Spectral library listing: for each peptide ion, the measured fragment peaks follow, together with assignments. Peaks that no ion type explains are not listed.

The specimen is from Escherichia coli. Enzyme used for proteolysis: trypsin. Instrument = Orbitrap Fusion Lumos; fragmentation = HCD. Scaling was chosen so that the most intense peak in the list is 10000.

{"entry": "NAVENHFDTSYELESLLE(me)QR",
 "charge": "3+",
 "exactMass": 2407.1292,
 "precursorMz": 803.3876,
 "masses": [158.093, 175.119, 243.135, 293.114, 303.179, 446.237, 501.287, 559.322, 630.770, 672.406, 704.297, 759.439, 760.839, 797.717, 825.361, 859.871, 868.877, 870.472, 888.481, 916.413, 925.419, 927.399, 981.961, 1001.566, 1028.447, 1097.469, 1112.036, 1115.479, 1130.609, 1260.531, 1278.543, 1407.586],
 "heights": [1253, 2070, 1259, 1050, 2430, 8925, 1106, 10000, 1207, 4114, 6752, 9322, 3912, 1263, 4576, 4528, 2806, 1017, 9466, 4206, 1436, 1054, 2254, 5164, 1274, 2031, 1092, 2888, 2331, 1237, 2266, 5729],
 "label": ["a2", "y1", "EL internal", "YE internal", "y2", "y3", "y8(2+)", "y4", "b11-H2O(2+)", "y5", "b12(2+)", "y6", "b13(2+)", "p-NH3(3+)", "b14(2+)", "b15-H2O(2+)", "b15(2+)", "y7-H2O", "y7", "b16-H2O(2+)", "b16(2+)", "b8", "b17(2+)", "y8", "b9", "b10-H2O", "y18(2+)", "b10", "y9", "b11-H2O", "b11", "b12"]}
Probability: 90%

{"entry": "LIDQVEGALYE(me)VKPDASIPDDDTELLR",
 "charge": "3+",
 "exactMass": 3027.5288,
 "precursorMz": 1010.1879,
 "masses": [199.181, 227.176, 244.094, 342.204, 357.178, 470.263, 537.261, 569.332, 698.374, 778.879, 826.434, 842.926, 861.434, 892.461, 921.982, 939.519, 963.992, 969.518, 978.523, 1045.522, 1073.515, 1102.064, 1166.094, 1186.598, 1230.616, 1273.633, 1280.150, 1344.181, 1344.686, 1401.693, 1556.749],
 "heights": [2406, 1190, 919, 617, 570, 941, 2288, 1264, 729, 1057, 968, 2634, 749, 678, 612, 873, 770, 974, 1448, 2309, 10000, 1403, 3038, 564, 4749, 670, 1999, 571, 1573, 2898, 3972],
 "label": ["a2", "b2", "DQ internal", "b3", "IDQ internal", "b4", "y9(2+)", "b5", "b6", "y14(2+)", "b8", "y15(2+)", "y7", "y16(2+)", "b17(2+)", "b9", "y17(2+)", "b18-H2O(2+)", "b18(2+)", "y18(2+)", "y9", "y19(2+)", "y21(2+)", "y10", "y22(2+)", "y11", "y23(2+)", "y24(2+)", "y24(2+) M+1", "y25(2+)", "y14"]}
Probability: 90%